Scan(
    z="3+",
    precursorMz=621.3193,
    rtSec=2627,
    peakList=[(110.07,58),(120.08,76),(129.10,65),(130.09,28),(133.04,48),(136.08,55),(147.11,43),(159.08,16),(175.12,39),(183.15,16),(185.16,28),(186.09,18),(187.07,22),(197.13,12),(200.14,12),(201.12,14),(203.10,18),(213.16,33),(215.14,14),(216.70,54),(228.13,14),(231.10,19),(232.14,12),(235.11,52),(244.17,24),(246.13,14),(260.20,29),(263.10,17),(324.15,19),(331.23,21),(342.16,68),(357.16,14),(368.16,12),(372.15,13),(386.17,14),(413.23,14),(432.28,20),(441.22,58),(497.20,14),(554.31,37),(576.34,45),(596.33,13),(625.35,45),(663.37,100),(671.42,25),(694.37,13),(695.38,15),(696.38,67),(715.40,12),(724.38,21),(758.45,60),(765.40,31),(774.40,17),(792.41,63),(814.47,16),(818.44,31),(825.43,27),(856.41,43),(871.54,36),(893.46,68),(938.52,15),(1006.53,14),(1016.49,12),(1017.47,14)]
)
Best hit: GFHVIAAC[Carbamidomethyl]LTESGSTALK [very strong, 99%]
Elemental formula: C81H132N22O26S
Monoisotopic mass: 1860.9404 Da
Precursor error: -2.3 ppm
Backbone bonds with an ion: 14 of 17
Protein match: Dehydrogenase/reductase SDR family member 9 (DHRS9, Q9BPW9)
Protein positions: 53-70
Neutral mass: 1860.936 Da
Fragment annotation:
- y7, 663.37
- imm F, 120.08
- b3, 342.16
- y9, 893.46
- b7, 696.38
- y1-H2O, 129.10
- y8, 792.41
- imm H, 110.07
- b4, 441.22
- imm C(cam), 133.04
- b6, 625.35
- y6, 576.34
- y1, 147.11
- b8, 856.41
- b5, 554.31
- VI internal, 213.16
- y2, 260.20
- y1-NH3, 130.09
- VI-CO internal, 185.16
- y3, 331.23
- y4, 432.28
- b3-H2O, 324.15
- TE internal, 231.10
- TE-CO internal, 203.10
- y8-H2O, 774.40
- y10, 1006.53
- LT internal, 215.14
- a4, 413.23
- LT-H2O internal, 197.13
Likely co-fragmented peptide: DAGQISGLNVLR, 2+, precursor 621.84. Ions: y1 175.12, b2 187.07, b4 372.15, y6 671.42, y7 758.45, y8 871.54

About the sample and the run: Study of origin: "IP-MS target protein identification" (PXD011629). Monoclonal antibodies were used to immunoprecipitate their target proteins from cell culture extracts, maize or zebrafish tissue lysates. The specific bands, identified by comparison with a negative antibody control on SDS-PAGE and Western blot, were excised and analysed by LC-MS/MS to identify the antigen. Experimental condition: material: SDS-PAGE gel band of immunoprecipitate; treatment: immunoprecipitation with monoclonal antibody; extract: antibody pull-down, in-gel digest. Proteins were digested with trypsin. Dissociation method: HCD.